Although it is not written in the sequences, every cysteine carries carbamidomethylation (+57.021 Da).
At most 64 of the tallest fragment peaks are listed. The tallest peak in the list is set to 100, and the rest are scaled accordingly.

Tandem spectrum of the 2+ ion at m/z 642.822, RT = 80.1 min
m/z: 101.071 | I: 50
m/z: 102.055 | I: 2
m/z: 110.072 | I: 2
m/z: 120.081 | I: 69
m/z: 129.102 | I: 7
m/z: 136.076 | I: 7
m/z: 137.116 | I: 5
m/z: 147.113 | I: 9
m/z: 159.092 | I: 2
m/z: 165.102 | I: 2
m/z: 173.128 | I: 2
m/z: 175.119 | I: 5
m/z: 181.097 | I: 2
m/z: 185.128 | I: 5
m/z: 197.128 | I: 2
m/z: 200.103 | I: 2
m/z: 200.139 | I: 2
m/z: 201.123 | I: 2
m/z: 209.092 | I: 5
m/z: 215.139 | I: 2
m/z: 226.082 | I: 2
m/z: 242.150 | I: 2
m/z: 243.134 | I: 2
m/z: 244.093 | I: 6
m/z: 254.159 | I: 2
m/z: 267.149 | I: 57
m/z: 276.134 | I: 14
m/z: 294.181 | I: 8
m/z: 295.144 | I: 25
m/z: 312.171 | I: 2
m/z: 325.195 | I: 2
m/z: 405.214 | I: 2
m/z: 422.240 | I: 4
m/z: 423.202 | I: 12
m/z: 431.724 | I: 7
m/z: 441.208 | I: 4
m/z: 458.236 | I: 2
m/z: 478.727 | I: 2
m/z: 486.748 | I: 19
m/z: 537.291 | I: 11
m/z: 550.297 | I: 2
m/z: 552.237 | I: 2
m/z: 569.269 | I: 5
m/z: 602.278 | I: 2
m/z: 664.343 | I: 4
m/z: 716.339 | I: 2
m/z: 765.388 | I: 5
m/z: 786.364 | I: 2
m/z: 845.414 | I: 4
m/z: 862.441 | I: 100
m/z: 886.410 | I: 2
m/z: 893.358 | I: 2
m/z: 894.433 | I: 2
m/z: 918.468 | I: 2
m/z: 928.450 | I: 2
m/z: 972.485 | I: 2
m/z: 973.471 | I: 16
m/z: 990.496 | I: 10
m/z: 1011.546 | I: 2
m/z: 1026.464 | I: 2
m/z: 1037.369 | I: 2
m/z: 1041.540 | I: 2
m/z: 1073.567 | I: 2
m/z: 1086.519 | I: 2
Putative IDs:
#1 FFQPTNQQFK (very strong)
Modifications: none; Backbone bonds with an ion: 8 of 9; Order not fixed by the main ion series: none
Annotation: y(1) (147.113), y(2) (294.181), y(3) (422.240), y(4) (550.297), y(5) (664.343), y(6) (765.388), y(7) (862.441), y(7)^2 (431.724), y(8) (990.496), b(2) (295.144), b(3) (423.202), y(1)-18 (129.102), y(3)-17 (405.214), y(7)-17 (845.414), y(8)-18 (972.485), y(8)-18^2 (486.748), a(2) (267.149), int(FQ) (276.134), int(QPTN) (441.208), int(PTNQQ) (569.269), int(PTNQQF) (716.339), imm. Q (101.071), imm. F (120.081)

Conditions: Derived from Homo sapiens. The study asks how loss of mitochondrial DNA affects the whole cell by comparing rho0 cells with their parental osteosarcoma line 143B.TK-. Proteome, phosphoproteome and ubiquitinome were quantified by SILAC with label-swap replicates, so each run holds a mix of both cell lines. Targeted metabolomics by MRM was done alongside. Sample details: material: cells; strain: 143B.TK- and its rho0 derivative (mixed); method: SILAC labelling, Q Exactive; silac mix: rho0 cells versus parental 143B.TK- cells. The fragmentation method was HCD.